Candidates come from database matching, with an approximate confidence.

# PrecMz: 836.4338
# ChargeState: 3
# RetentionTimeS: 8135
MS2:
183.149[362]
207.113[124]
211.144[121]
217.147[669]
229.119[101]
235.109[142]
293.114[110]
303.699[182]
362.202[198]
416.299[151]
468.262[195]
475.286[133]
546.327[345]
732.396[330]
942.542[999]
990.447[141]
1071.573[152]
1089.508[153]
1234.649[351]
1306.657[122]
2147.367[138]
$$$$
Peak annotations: 362.202: y4; 475.286: y5; 546.327: y6; 732.396: y7; 942.542: y9; 1071.573: y10; 1234.649: y11; 990.447: b10; 1089.508: b11; 183.149: int PI-28; 207.113: int AY-28; 211.144: int PI; 235.109: int AY; 293.114: int YE; 468.262: int PIWA
Peptide: GLSAEQVSSMVIAYEPIWAIGTGK, probability 90%
Modifications: none
Elemental formula: C113H179N27O35S
Theoretical neutral mass: 2506.2778 Da
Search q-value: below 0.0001
Protein match: Triosephosphate isomerase (tpiA, P72484)
Position in protein: 154-177
Measured neutral mass: 2506.280 Da
Residues whose order the peaks leave open: G1-M10, I12-A13, P16-I17, G21-K24

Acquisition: Source organism: Streptococcus mutans serotype C. Conditions of this sample: material: cytoplasmic membrane; medium: Terleckyj defined medium; genotype: sfp deletion. For digestion, trypsin was used. Tandem mass spectra were obtained on Q Exactive HF.